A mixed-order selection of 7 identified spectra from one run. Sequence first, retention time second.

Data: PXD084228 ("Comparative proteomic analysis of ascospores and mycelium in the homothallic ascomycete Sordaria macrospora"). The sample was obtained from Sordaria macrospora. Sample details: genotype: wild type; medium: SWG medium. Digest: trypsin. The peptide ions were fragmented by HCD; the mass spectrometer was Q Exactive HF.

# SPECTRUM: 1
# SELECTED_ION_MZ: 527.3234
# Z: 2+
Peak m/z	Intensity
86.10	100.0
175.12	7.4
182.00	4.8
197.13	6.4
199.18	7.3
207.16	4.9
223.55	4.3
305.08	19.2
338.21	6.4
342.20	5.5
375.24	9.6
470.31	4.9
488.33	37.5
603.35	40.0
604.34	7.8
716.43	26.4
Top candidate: [Gln->pyro-Glu]-QIILDLVTR
Confidence: 0.90
Explained peaks: L/I immonium (86.10); y1 (175.12); a2 (197.13); b3 (338.21); y3 (375.24); y4-H2O (470.31); y4 (488.33); y5 (603.35); y6 (716.43)
Recorded at 83.1 min

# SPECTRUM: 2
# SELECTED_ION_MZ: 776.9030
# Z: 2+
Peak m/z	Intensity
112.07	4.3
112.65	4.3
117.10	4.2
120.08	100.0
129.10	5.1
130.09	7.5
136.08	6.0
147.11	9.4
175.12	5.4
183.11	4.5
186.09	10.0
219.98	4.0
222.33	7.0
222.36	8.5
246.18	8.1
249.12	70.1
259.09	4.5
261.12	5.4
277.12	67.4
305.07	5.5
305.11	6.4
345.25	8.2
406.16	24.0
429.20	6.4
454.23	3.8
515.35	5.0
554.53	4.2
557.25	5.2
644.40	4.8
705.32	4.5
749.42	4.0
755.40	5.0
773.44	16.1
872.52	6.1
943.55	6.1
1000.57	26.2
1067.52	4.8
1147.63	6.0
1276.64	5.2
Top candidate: FEEFGAVEEAVVVK
Confidence: 0.99
Explained peaks: F immonium (120.08); y1-H2O (129.10); y1-NH3 (130.09); y1 (147.11); y2 (246.18); a2 (249.12); b2 (277.12); y3 (345.25); b3 (406.16); int(AVEE) (429.20); y5 (515.35); y6 (644.40); y7 (773.44); y8 (872.52); y9 (943.55); y10 (1000.57); y11 (1147.63)
Recorded at 54.2 min

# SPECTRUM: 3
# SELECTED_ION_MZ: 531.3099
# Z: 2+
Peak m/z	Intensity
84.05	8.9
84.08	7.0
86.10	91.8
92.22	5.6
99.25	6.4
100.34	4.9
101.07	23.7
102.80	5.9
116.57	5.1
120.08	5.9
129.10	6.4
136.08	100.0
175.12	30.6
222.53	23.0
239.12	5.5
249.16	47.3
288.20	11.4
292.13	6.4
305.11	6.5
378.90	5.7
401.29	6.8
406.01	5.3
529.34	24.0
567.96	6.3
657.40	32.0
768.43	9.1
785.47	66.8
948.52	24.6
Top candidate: IYQQQILR
Confidence: 0.99
Explained peaks: Q-NH3 immonium (84.05); L/I immonium (86.10); Q immonium (101.07); Y immonium (136.08); y1 (175.12); a2 (249.16); y2 (288.20); int(YQ) (292.13); y3 (401.29); y4 (529.34); y5 (657.40); y6-NH3 (768.43); y6 (785.47); y7 (948.52)
Recorded at 22.6 min

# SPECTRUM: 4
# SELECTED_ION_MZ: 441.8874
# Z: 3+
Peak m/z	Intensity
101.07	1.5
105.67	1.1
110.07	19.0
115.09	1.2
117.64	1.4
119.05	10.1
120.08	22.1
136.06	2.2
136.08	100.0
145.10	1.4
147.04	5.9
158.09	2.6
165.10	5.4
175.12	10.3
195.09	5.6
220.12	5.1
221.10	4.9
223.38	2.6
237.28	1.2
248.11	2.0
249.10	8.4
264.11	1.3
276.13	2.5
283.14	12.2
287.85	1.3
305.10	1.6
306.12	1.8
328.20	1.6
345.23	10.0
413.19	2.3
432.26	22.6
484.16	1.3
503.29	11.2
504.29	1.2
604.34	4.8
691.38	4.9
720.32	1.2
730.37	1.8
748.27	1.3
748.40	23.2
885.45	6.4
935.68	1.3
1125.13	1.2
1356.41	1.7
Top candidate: YFQHGSTASGLR
Confidence: 0.99
Explained peaks: Q immonium (101.07); H immonium (110.07); F immonium (120.08); Y immonium (136.08); y1-NH3 (158.09); y1 (175.12); int(HG) (195.09); int(FQ) (276.13); a2 (283.14); y3-NH3 (328.20); y3 (345.23); int(FQH) (413.19); y4 (432.26); y5 (503.29); y6 (604.34); y7 (691.38); b6 (720.32); y8 (748.40); y9 (885.45)
Recorded at 16.3 min

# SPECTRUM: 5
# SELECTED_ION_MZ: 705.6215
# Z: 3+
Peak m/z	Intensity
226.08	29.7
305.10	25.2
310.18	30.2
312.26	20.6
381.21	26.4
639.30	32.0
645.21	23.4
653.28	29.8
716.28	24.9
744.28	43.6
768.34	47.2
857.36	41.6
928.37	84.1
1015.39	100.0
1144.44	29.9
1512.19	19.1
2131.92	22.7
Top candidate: EAHM[Oxidation]C[Carbamidomethyl]VLNESC[Carbamidomethyl]EEEAYK
Confidence: 0.99
Explained peaks: y2 (310.18); y3 (381.21); y5 (639.30); b5 (645.21); a6 (716.28); b6 (744.28); y6 (768.34); b7 (857.36); y7 (928.37); y8 (1015.39); y9 (1144.44)
Recorded at 20.3 min

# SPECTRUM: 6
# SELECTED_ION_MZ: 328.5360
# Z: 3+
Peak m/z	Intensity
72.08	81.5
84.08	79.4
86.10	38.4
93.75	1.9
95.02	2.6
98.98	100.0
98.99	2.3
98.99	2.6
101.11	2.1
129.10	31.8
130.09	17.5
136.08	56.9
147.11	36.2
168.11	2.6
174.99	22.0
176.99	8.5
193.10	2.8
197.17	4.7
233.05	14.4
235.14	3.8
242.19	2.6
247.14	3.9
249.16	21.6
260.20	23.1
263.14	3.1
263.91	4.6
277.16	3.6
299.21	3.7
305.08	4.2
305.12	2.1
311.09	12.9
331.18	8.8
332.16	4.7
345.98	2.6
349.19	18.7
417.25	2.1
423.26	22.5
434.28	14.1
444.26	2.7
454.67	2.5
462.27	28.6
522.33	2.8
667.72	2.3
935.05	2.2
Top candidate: KGYLVYLK
Confidence: 0.99
Explained peaks: V immonium (72.08); K-NH3 immonium (84.08); L/I immonium (86.10); a1 (101.11); y1-H2O (129.10); y1-NH3 (130.09); Y immonium (136.08); y1 (147.11); b2-H2O (168.11); int(VY-CO) (235.14); y2-H2O (242.19); int(YL-CO) (249.16); y2 (260.20); int(VY) (263.14); int(YL) (277.16); b3-H2O (331.18); b3-NH3 (332.16); b3 (349.19); y3 (423.26); a4 (434.28); b4-H2O (444.26); b4 (462.27); y4 (522.33)
Recorded at 24.3 min

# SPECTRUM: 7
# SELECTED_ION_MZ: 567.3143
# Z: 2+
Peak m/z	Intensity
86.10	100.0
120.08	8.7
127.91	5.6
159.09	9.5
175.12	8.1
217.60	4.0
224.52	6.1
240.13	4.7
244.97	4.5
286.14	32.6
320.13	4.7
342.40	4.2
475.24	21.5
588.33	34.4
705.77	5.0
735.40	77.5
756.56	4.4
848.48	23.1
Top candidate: GDLLFLWNR
Confidence: 0.90
Explained peaks: L/I immonium (86.10); F immonium (120.08); W immonium (159.09); y1 (175.12); b3 (286.14); y3 (475.24); y4 (588.33); y5 (735.40); y6 (848.48)
Recorded at 68.1 min